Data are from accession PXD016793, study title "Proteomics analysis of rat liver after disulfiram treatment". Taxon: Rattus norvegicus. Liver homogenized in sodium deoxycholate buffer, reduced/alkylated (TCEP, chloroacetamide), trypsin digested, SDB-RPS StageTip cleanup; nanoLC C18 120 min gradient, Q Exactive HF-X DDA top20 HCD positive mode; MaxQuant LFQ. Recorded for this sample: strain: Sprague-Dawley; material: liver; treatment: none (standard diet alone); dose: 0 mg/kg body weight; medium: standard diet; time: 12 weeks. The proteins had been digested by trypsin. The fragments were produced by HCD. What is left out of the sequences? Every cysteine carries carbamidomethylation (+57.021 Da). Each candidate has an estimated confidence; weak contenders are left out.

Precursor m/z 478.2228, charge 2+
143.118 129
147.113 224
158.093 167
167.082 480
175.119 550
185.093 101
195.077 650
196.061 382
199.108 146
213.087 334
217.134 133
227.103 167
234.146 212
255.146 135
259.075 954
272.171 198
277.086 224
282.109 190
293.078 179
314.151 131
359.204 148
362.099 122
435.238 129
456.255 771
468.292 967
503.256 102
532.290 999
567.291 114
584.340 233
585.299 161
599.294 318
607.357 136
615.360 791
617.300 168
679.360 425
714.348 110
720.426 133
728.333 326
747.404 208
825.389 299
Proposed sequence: EM(ox)FPLM(ox)R
Assignment confidence: 99%
Chemical formula: C41H66N10O12S2; Calculated monoisotopic mass: 954.4303 Da; Explained intensity: 45%; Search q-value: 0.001; Protein match: Cytochrome P450 3A18 (Cyp3a18, Q64581); Taxon: Rattus norvegicus; Precursor neutral mass: 954.431 Da; Order taken from the database: E1-M2, L5-M6
Fragment assignments: 158.093 -> y1-NH3, 175.119 -> y1, 213.087 -> b2-CH4SO, 259.075 -> b2-H2O, 277.086 -> b2, 435.238 -> y3, 468.292 -> y4-CH4SO, 532.290 -> y4, 615.360 -> y5-CH4SO, 679.360 -> y5
Probably mixed in: KVAVADYVEPSPR, charge 3, m/z 477.59; its peaks: 272.171 -> y2, 359.204 -> y3, 456.255 -> y4, 584.340 -> b6, 585.299 -> y5, 747.404 -> b7